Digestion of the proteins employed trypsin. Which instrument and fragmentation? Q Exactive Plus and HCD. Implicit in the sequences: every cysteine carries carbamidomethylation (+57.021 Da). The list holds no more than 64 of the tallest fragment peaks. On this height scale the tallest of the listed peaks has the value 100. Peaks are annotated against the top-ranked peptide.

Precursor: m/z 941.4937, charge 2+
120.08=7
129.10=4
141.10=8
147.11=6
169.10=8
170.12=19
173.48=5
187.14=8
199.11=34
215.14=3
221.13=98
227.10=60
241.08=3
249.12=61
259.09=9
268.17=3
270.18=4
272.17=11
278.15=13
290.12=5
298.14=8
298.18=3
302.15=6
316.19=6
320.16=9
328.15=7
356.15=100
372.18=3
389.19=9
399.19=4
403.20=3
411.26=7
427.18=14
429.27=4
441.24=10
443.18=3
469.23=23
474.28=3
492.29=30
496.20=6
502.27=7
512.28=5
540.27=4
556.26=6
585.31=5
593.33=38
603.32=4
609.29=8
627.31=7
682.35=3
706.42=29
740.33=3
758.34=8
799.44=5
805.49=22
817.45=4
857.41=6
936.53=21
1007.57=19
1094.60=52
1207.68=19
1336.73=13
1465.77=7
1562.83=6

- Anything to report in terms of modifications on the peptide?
  Yes, specifically hydroxyisobutyrylation on K14.

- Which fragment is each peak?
  147.11	y1
278.15	y2
492.29	y3
593.33	y4
706.42	y5
805.49	y6
936.53	y7
1007.57	y8
1094.60	y9
1207.68	y10
1336.73	y11
1465.77	y12
1562.83	y13
249.12	b2
320.16	b3
129.10	y1-H2O
474.28	y3-H2O
302.15	b3-H2O
857.41	b8-H2O
221.13	a2
141.10	int AP-CO
169.10	int AP
187.14	int LT-CO
199.11	int PE-CO
215.14	int LT
227.10	int PE
241.08	int EE-H2O
259.09	int EE
290.12	int SAM
298.14	int APE
298.18	int TK[hydroxyisobutyryl]-H2O
316.19	int TK[hydroxyisobutyryl]
356.15	int PEE
372.18	int EEI
389.19	int SAMV
403.20	int ISAM
411.26	int LTK[hydroxyisobutyryl]-H2O
427.18	int APEE
429.27	int LTK[hydroxyisobutyryl]
469.23	int PEEI
120.08	imm. F

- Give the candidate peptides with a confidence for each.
  TFAPEEISAMVLTK[hydroxyisobutyryl]MK
Probability correct: 0.90

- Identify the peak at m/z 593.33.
  The peak at m/z 593.33 is assigned to y4, which represents the last 4 residues (TKMK), charge 1+.

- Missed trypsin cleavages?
  No missed cleavages.